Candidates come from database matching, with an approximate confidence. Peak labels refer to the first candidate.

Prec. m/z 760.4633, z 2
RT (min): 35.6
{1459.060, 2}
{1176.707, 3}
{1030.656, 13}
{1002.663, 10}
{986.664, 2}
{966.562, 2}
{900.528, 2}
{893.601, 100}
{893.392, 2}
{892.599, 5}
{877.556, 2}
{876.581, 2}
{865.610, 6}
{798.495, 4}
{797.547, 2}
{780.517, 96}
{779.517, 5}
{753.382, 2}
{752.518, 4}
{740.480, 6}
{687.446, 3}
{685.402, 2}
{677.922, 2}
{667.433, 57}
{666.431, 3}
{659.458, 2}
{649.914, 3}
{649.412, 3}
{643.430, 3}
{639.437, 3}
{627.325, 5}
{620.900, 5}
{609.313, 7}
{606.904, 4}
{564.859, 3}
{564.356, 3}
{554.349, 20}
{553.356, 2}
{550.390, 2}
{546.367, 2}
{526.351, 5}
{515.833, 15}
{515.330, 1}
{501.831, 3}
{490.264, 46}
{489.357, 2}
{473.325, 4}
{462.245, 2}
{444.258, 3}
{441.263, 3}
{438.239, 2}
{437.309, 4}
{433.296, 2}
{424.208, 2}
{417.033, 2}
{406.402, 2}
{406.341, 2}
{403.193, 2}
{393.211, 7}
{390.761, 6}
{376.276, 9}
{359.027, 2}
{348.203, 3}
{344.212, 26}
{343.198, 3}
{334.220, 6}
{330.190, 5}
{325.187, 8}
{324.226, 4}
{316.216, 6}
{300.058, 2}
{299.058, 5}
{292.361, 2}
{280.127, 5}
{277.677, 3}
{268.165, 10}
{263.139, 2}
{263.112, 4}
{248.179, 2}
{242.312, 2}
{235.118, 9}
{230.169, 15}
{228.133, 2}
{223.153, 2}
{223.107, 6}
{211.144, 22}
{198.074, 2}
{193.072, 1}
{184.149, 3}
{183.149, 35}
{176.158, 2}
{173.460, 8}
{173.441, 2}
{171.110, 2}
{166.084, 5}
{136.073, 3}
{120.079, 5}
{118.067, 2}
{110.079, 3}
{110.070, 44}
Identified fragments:
* 166.084 = y_1 +F
* 223.107 = y_2 +G
* 280.127 = y_3 +G
* 393.211 = y_4 +L
* 490.264 = y_5 +P
* 627.325 = y_6 +H
* 966.562 = y_9 +LLL
* 1176.707 = y_11 +PI
* 344.212 = b_1 +[TMT6plex]-N
* 441.263 = b_2 +P
* 554.349 = b_3 +I
* 667.433 = b_4 +L
* 780.517 = b_5 +L
* 893.601 = b_6 +L
* 1030.656 = b_7 +H
* 515.833 = b_7++
* 564.356 = b_8++ +P
* 620.900 = b_9++ +L
* 649.412 = b_10++ +G
* 677.922 = b_11++ +G
* 876.581 = b_6-NH3
* 316.216 = a_1
* 526.351 = a_3
* 639.437 = a_4
* 752.518 = a_5
* 865.610 = a_6
* 1002.663 = a_7
* 171.110 = internal LG
* 183.149 = internal PI-CO
* 211.144 = internal PI
* 228.133 = internal LGG
* 235.118 = internal HP
* 268.165 = internal PLG
* 324.226 = internal PIL
* 325.187 = internal PLGG
* 348.203 = internal LHP
* 437.309 = internal PILL
* 110.070 = imm H
* 120.079 = imm F
* 230.169 = intact tag
* 564.859 = b_8++ isotope
* 649.914 = b_10++ isotope
Likeliest peptide: [TMT6plex]-NPILLLHPLGGF
Confidence in the match: confident, 99%
Other possibilities: none
Precursor error: -0.3 ppm | Precursor neutral mass: 1518.912 Da | Peptide ends: one end was not made by the enzyme

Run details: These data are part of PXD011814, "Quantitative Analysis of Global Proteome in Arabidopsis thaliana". The specimen is from Arabidopsis thaliana. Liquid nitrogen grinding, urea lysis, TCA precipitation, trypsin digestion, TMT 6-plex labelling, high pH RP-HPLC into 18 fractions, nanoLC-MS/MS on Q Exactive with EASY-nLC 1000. Sample conditions: material: seedling. For digestion, trypsin was used. Instrument and fragmentation method: Q Exactive, HCD.